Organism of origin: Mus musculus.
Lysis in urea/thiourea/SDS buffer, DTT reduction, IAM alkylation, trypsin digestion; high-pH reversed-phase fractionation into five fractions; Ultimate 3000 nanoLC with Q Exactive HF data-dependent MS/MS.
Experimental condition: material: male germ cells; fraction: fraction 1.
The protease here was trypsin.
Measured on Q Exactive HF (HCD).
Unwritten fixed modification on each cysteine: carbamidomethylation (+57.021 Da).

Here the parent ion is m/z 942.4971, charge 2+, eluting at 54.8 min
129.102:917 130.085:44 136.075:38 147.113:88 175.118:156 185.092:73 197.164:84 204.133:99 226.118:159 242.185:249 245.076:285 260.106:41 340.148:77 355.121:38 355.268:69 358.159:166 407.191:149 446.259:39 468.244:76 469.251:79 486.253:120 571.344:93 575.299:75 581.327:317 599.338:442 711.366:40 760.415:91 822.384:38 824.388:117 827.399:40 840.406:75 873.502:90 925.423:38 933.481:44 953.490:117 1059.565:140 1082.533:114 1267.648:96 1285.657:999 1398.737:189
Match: EDLKLPEGELGKEIEGK (confidence 99%)
Molecular formula: C82H138N20O30
Monoisotopic mass: 1882.9888 Da
Mass error: -4.8 ppm
Share of listed intensity explained: 77%
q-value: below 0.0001
Identified fragments:
ion	m/z
y1-H2O+	129.10
y1-NH3+	130.09
y1+	147.11
y2+	204.13
internal-LK	242.19
b2+	245.08
b3-H2O+	340.15
internal-LKL	355.27
b3+	358.16
y4+	446.26
b4-H2O+	468.24
b4+	486.25
a5+	571.34
y5+	575.30
b5-H2O+	581.33
b5+	599.34
b13-NH3++	711.37
y7+	760.42
y8+	873.50
y10+	1059.57
y12-H2O+	1267.65
y12+	1285.66
y13+	1398.74